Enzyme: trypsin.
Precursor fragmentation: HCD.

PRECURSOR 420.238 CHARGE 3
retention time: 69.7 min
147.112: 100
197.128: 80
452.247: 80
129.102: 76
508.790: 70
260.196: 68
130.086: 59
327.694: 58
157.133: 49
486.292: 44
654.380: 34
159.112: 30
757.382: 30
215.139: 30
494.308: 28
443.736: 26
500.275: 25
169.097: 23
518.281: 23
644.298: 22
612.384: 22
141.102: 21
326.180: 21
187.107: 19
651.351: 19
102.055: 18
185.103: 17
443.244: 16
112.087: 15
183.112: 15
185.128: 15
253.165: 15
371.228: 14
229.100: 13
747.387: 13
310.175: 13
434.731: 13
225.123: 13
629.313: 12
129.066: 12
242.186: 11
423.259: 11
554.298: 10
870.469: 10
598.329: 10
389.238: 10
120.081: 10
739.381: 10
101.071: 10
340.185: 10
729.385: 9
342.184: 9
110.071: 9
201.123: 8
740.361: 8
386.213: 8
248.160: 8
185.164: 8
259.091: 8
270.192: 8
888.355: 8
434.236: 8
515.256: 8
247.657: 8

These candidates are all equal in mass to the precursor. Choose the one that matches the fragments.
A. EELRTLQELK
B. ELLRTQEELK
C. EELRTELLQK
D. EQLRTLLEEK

Answer: B
Tally of matched b and y ions: 6 for A, 8 for B, 3 for C and 2 for D.

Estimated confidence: 99%
Assigned peaks: 101.07 is Q immonium, 102.06 is a1, 112.09 is R-NH3 immonium, 129.10 is y1-H2O, 130.09 is y1-NH3, 147.11 is y1, 215.14 is a2, 225.12 is b2-H2O, 242.19 is y2-H2O, 247.66 is b4-H2O²⁺, 259.09 is int EE, 260.20 is y2, 270.19 is int LR, 371.23 is y3-H2O, 386.21 is int RTQ, 389.24 is y3, 443.24 is y7-H2O²⁺, 443.74 is y7-NH3²⁺, 452.25 is y7²⁺, 494.31 is b4-H2O, 500.28 is y4-H2O, 508.79 is y8²⁺, 515.26 is int RTQE, 518.28 is y4, 629.31 is y5-NH3, 747.39 is y6, 870.47 is b7